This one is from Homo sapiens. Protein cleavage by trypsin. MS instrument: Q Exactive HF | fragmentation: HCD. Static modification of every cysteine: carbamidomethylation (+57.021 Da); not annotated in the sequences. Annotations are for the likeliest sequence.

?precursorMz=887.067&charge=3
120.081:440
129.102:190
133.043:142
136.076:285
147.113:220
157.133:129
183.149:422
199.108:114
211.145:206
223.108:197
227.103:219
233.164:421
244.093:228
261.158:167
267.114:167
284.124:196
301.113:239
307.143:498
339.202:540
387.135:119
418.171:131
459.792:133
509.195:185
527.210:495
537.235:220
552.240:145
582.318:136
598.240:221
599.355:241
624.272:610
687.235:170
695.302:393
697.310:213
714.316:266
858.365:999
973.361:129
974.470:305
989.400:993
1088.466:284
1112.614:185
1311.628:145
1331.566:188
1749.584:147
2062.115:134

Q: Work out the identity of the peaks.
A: y1 (147.113); y2 (307.143); y4 (537.235); y5 (624.272); y6 (695.302); y7 (858.365); y8 (989.400); y9 (1088.466); y12 (1331.566); b2 (261.158); b5 (599.355); b8 (974.470); y1-18 (129.102); y3-18 (418.171); b5-17 (582.318); b12-17 (1311.628); a2 (233.164); internal-LP-28 (183.149); internal-PE-28 (199.108); internal-LP (211.145); internal-PE (227.103); internal-AGD (244.093); internal-PEG (284.124); internal-GAGD (301.113); internal-PLQ (339.202); internal-CPE (387.135); internal-PEGAGD (527.210); immonium F (120.081); immonium C(cam) (133.043); immonium Y (136.076)

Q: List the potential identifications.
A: {"FLPLQSQCPEGAGDAVMYASTECK": "confident"}